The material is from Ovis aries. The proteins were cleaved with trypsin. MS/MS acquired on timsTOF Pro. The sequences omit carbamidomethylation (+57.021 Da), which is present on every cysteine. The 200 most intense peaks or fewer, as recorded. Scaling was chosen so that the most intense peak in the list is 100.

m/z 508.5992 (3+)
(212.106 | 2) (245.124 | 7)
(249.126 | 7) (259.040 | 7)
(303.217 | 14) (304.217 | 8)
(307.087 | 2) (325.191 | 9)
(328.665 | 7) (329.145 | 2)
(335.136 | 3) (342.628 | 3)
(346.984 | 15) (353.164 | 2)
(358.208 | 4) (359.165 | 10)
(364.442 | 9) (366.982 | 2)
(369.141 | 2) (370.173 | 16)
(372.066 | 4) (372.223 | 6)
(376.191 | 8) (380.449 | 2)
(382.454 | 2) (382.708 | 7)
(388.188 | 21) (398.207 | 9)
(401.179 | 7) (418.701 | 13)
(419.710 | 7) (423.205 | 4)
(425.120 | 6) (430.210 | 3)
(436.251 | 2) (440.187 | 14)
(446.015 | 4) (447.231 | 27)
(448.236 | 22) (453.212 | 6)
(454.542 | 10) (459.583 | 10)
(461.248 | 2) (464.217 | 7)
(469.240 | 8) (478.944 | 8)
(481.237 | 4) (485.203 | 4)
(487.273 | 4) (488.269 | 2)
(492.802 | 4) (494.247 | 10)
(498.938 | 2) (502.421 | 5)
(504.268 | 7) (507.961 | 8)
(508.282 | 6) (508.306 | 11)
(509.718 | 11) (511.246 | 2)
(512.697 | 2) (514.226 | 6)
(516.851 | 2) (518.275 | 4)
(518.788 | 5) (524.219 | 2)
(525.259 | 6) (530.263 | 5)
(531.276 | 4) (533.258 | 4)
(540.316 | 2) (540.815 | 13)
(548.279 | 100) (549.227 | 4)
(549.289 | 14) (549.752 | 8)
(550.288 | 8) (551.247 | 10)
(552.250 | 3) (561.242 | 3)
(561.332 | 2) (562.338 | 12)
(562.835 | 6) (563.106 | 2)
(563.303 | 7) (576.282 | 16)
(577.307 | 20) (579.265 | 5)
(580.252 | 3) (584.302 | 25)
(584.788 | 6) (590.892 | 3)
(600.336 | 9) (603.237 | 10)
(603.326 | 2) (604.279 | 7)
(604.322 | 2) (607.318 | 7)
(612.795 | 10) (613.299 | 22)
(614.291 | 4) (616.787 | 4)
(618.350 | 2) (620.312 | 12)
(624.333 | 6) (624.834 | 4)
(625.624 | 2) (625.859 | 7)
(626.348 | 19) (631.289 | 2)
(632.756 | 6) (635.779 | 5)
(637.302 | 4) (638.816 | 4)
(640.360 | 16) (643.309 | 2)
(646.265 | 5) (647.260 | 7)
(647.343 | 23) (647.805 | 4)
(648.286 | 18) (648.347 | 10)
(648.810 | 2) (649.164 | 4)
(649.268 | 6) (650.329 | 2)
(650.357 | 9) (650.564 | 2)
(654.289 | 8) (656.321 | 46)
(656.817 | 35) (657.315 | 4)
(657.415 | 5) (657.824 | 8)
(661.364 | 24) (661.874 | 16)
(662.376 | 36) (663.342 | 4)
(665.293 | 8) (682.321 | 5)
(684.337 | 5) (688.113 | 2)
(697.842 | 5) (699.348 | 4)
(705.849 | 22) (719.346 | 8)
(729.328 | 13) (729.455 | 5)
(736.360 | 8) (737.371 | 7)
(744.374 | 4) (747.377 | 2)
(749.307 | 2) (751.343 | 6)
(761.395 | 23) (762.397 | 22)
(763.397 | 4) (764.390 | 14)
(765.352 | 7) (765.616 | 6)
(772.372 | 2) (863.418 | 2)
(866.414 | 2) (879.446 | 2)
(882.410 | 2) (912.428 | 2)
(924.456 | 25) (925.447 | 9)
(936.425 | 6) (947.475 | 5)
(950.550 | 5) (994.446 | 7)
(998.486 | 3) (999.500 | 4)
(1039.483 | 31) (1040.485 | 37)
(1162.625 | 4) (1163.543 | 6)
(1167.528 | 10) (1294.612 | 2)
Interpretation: IVSGKDYNVTANSR
P(correct): 99%
Theoretical neutral mass: 1522.7740 Da
Precursor error: +1.2 ppm
Share of listed intensity explained: 34%
Backbone bonds with an ion: 11 of 13
Order not fixed by the main ion series: N12-R14
Ions assigned: y(2)-NH3 = 245.124, y(3)-NH3 = 359.165, internal VSGK = 372.223, y(3) = 376.191, y(4)-NH3 = 430.210, y(4) = 447.231, internal GKDY = 464.217, y(9)-H2O++ = 511.246, y(5)-H2O = 530.263, y(5) = 548.279, y(10)++ = 584.302, b(6) = 600.336, y(11)-NH3++ = 604.279, y(11)++ = 612.795, y(6) = 647.343, y(12)-NH3++ = 647.805, y(6) isotope = 648.347, y(12)++ = 656.321, y(12)++ isotope = 656.817, y(12)++ 2nd isotope = 657.315, y(13)++ = 705.849, y(7)-NH3 = 744.374, y(7) = 761.395, precursor++ = 762.397, y(8) = 924.456, y(9) = 1039.483, y(9) isotope = 1040.485, y(12)-NH3 = 1294.612